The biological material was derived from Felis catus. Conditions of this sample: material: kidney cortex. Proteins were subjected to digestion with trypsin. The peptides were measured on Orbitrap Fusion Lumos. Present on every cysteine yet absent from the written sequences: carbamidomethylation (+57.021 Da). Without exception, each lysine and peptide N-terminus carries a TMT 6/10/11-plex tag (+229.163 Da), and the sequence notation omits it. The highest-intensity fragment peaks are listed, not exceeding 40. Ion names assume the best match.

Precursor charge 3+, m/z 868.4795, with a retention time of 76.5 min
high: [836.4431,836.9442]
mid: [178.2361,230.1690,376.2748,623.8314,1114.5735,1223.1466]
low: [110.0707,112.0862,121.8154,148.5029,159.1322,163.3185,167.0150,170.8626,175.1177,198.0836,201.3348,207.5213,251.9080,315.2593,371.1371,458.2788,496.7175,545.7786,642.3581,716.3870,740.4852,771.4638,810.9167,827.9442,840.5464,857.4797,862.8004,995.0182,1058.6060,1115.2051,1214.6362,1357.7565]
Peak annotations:
376.2748: y_1
545.7786: y_8^2
623.8314: y_9^2
458.2788: b_2
1058.6060: b_5
1357.7565: b_8
857.4797: b_11^2
1114.5735: b_16^2
315.2593: a_1
862.8004: precursor-NH3^3
112.0862: imm(R-NH3)
230.1690: cleaved tag
Assignment: LDKENALDRAEQAEADK
ID confidence: tentative, 45%
Also possible: LDKENAIDRAEQAEADK (tentative, 45%)
The sequence fits with Ile and with Leu.
Observed mass: 2602.417 Da